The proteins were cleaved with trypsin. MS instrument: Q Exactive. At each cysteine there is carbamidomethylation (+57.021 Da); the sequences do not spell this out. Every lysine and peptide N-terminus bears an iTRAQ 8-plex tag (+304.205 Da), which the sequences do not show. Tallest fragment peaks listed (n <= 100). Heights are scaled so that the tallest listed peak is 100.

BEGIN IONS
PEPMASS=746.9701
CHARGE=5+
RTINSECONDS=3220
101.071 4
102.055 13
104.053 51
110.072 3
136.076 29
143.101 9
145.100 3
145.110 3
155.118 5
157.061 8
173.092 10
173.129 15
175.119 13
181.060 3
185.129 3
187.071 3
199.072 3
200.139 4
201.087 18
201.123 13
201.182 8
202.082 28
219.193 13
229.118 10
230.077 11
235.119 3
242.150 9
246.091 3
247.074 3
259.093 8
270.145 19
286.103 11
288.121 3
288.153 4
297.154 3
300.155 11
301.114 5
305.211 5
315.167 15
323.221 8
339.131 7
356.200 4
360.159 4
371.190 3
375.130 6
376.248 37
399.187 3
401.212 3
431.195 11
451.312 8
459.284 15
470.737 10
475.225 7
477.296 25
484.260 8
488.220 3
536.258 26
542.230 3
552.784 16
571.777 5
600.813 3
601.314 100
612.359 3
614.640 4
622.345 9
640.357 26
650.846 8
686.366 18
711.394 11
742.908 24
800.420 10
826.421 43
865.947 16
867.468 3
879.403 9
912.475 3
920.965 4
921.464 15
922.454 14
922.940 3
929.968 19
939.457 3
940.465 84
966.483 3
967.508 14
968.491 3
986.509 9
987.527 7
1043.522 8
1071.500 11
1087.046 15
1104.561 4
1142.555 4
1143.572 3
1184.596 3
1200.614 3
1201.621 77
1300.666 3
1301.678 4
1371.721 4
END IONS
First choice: APERILEFCSTFLLNGQEYSMNDEMK
Confidence: 35%
Runners-up: none in contention
Measured neutral mass: 3729.814 Da
Fragment ions: [(101.071, "Imm-Q"), (102.055, "Imm-E"), (104.053, "Imm-M"), (136.076, "Imm-Y"), (305.211, "whole tag"), (356.200, "y_3^2"), (376.248, "b_1"), (451.312, "y_1"), (470.737, "y_5^2"), (536.258, "y_6^2"), (622.345, "b_8-17^2"), (711.394, "y_3"), (826.421, "y_4"), (922.454, "y_5-18"), (940.465, "y_5"), (1071.500, "y_6")]